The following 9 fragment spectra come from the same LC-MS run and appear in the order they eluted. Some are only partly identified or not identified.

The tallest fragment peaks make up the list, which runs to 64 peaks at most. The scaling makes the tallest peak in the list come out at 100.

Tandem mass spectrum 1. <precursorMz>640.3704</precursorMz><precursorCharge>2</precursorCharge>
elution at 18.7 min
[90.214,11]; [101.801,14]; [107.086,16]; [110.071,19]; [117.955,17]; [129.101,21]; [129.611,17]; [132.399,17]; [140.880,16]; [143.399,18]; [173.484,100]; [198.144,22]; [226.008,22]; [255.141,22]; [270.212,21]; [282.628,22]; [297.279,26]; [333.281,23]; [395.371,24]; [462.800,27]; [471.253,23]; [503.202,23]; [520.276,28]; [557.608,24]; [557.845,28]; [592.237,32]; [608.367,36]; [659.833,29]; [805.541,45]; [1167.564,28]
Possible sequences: no peptide assigned

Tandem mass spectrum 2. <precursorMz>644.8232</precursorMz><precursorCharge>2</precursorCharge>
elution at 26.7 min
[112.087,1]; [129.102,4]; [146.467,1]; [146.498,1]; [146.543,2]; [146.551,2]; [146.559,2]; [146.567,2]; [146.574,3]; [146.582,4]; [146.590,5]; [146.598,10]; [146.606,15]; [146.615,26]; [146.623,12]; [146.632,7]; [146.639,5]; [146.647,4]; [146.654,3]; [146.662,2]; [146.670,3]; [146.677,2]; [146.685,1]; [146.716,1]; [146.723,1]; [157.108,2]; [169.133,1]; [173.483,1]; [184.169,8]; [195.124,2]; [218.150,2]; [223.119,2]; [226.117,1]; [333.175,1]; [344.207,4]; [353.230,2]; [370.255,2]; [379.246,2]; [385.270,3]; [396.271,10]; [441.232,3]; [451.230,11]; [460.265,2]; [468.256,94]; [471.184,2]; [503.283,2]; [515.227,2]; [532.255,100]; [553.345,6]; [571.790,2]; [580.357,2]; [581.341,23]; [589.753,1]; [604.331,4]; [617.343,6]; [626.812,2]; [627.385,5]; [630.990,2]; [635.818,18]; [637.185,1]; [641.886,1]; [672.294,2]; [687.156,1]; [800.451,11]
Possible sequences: none found

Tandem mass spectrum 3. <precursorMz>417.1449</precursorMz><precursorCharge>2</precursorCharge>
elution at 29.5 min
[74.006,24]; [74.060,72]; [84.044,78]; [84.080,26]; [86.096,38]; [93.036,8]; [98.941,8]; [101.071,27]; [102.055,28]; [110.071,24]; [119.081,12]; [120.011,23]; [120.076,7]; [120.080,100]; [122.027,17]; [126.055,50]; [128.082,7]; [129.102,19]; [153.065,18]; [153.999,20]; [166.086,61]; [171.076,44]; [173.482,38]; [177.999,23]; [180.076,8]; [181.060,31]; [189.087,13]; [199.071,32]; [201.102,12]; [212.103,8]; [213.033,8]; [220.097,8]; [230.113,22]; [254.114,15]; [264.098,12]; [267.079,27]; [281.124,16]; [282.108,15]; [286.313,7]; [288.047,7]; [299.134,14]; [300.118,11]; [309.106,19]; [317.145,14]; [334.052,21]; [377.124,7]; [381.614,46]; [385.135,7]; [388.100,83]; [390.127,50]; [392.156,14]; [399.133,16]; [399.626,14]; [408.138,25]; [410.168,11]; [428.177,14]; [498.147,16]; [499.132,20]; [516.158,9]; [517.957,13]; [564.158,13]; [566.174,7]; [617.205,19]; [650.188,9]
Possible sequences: none found

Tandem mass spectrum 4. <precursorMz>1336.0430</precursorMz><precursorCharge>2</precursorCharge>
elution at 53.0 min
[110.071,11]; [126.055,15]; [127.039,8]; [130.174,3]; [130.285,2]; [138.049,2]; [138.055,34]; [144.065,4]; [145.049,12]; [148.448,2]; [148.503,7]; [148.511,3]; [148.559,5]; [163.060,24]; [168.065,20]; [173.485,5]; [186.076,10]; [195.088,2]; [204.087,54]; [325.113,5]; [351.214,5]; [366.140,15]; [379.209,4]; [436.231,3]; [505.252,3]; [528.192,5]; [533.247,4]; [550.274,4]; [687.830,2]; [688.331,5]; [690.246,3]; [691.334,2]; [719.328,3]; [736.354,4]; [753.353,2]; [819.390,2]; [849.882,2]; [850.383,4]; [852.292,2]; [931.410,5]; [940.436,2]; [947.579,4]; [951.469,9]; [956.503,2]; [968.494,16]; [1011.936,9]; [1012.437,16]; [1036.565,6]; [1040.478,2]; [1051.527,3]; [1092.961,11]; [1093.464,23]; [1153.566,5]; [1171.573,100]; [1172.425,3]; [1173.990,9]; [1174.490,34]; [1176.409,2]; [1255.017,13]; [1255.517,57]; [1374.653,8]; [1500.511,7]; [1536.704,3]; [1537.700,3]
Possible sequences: no peptide assigned

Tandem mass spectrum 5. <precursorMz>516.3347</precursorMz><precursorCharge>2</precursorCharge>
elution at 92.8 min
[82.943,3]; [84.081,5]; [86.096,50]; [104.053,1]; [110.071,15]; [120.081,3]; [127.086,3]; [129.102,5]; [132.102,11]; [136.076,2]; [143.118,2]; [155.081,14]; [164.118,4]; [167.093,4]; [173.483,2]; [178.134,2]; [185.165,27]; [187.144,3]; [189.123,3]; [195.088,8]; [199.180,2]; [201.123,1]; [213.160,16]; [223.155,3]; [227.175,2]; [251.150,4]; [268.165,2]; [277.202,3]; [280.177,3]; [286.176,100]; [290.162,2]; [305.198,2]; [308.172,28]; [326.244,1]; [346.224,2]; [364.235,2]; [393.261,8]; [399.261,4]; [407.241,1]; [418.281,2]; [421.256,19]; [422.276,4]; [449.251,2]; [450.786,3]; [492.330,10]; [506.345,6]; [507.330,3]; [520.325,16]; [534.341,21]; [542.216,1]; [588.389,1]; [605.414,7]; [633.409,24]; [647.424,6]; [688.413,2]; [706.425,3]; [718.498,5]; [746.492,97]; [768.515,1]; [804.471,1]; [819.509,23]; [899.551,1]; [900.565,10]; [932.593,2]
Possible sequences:
- VLLGHILPGL	95%
Modifications: none; Bond coverage: 8 of 9
Marked peaks: 86.10 = L/I immonium; 110.07 = H immonium; 127.09 = int(PG-CO); 132.10 = y1; 155.08 = int(PG); 167.09 = int(GH-CO); 185.17 = a2; 189.12 = y2; 195.09 = int(GH); 199.18 = int(LL-CO); 213.16 = b2; 223.16 = int(HI-CO); 227.18 = int(LL); 251.15 = int(HI); 268.17 = y3-H2O; 286.18 = y3; 308.17 = int(LGH); 326.24 = b3; 364.24 = int(HIL); 399.26 = y4; 421.26 = int(LLGH); 422.28 = b8^2; 450.79 = b9^2; 492.33 = a5; 507.33 = p-H2O^2; 520.33 = b5; 605.41 = a6; 633.41 = b6; 706.43 = y7; 718.50 = a7; 746.49 = b7; 819.51 = y8; 900.57 = b9; 932.59 = y9

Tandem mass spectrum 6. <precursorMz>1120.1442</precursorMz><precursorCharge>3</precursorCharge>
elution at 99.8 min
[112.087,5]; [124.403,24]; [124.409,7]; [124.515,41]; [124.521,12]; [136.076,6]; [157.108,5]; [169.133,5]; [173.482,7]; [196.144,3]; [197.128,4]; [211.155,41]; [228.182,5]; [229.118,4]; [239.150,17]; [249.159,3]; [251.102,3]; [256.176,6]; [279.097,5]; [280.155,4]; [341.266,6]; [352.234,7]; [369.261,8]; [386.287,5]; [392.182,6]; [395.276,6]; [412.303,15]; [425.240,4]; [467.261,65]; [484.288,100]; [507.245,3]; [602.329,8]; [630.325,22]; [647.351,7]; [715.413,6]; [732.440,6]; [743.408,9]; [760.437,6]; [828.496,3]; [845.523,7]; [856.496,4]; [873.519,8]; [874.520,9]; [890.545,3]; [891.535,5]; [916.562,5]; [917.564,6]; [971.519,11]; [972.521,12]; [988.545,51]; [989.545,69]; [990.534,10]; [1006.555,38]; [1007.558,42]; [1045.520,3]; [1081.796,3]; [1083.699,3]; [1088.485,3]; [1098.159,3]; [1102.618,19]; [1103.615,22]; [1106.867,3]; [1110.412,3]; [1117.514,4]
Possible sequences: unassigned

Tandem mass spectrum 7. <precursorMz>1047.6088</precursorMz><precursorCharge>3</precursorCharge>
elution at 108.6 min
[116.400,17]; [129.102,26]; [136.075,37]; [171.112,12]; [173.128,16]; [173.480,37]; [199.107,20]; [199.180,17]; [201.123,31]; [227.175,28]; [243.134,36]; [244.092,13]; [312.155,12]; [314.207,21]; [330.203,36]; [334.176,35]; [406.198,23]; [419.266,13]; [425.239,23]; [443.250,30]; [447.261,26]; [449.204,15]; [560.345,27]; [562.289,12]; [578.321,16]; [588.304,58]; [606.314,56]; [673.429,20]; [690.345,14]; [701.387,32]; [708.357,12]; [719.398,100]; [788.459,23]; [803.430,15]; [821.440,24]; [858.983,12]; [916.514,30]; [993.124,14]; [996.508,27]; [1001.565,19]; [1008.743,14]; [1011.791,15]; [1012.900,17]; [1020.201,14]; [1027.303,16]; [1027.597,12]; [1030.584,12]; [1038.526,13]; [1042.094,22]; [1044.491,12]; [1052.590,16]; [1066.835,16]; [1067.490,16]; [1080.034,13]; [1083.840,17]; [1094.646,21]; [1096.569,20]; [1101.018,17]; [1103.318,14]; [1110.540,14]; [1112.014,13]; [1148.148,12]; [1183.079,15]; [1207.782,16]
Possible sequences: unidentified

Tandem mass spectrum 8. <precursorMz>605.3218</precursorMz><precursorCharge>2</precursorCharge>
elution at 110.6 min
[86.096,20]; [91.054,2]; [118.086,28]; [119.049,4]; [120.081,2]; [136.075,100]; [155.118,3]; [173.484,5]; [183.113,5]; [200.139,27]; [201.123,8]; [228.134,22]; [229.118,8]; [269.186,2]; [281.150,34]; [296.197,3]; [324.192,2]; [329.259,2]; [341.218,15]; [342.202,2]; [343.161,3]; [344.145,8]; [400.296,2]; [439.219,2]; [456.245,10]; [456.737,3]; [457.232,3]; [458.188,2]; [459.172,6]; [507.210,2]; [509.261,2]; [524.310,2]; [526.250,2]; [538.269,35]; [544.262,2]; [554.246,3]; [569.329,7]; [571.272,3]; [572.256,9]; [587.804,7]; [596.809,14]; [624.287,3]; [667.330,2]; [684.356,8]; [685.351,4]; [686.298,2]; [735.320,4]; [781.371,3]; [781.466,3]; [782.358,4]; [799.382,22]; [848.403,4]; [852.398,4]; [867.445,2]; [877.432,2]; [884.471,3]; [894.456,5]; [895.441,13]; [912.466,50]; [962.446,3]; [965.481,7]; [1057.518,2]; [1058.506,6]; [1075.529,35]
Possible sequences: no peptide assigned

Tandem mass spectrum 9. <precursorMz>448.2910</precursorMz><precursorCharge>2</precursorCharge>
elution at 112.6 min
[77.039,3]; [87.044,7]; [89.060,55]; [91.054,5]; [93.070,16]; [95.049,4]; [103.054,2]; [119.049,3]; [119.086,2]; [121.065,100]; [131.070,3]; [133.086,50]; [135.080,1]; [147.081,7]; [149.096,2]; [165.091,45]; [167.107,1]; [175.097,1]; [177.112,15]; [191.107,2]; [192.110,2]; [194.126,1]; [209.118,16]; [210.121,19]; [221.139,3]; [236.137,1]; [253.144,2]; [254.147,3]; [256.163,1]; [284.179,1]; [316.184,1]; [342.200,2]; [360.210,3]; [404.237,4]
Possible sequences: no reliable match

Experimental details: Sample from Homo sapiens. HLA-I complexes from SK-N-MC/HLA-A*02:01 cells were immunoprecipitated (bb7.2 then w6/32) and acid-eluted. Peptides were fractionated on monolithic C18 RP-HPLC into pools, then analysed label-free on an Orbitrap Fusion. Conditions of this sample: run type: fraction series; strain: SK-N-MC expressing HLA-A*02:01; material: cells; health: Ewing sarcoma; treatment: interferon gamma; dose: 100 IU/mL; time: 24 h; extract: HLA class I peptides (bb7.2 immunoprecipitation); fraction: 9. Protease digestion: not performed. Mass spectrometer: Orbitrap Fusion. Fragmentation method: HCD.